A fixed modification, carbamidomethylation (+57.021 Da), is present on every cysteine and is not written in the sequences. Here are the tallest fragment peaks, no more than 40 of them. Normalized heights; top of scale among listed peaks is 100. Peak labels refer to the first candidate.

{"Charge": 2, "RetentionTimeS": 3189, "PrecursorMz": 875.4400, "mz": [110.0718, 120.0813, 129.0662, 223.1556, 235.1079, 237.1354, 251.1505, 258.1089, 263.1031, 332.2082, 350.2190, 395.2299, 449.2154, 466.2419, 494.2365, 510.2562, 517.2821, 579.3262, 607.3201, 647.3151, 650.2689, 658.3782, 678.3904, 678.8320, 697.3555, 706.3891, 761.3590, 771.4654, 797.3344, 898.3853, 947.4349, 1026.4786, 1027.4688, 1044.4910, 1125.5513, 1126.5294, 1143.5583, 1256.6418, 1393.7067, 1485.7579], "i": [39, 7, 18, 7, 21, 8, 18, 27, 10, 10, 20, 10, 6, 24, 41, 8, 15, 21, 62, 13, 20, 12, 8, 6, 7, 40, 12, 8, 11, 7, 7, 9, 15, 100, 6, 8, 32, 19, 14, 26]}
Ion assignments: {"395.2299": "y3", "510.2562": "y4", "647.3151": "y5", "761.3590": "y6", "947.4349": "y7", "1044.4910": "y8", "1143.5583": "y9", "1256.6418": "y10", "1393.7067": "y11", "697.3555": "y11++", "129.0662": "b2", "258.1089": "b3", "494.2365": "b5", "607.3201": "b6", "706.3891": "b7", "1026.4786": "y8-H2O", "1027.4688": "y8-NH3", "1125.5513": "y9-H2O", "1126.5294": "y9-NH3", "466.2419": "a5", "579.3262": "a6", "678.3904": "a7", "223.1556": "int HL-CO", "235.1079": "int DF-CO", "237.1354": "int VH", "251.1505": "int HL", "263.1031": "int DF", "350.2190": "int VHL", "650.2689": "int PWNHD", "797.3344": "int PWNHDF", "110.0718": "imm. H", "120.0813": "imm. F"}
Assignment: GAEVHLVPWNHDFTK, probability 99%
Modified residues: none
Molecular formula: C81H116N22O22
Mass error: +1.1 ppm
From protein: Carbamoyl-phosphate synthase [ammonia], mitochondrial (CPS1, P31327)
Protein positions: 239-253
Neutral mass: 1748.865 Da
Order not fixed by the main ion series: G1-A2, F13-K15

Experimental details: The origin of the sample is Homo sapiens. Recorded for this sample: material: liver tissue; method: LC-MS/MS, Q Exactive HF. Proteins were cut into peptides with trypsin. Frag. method: HCD.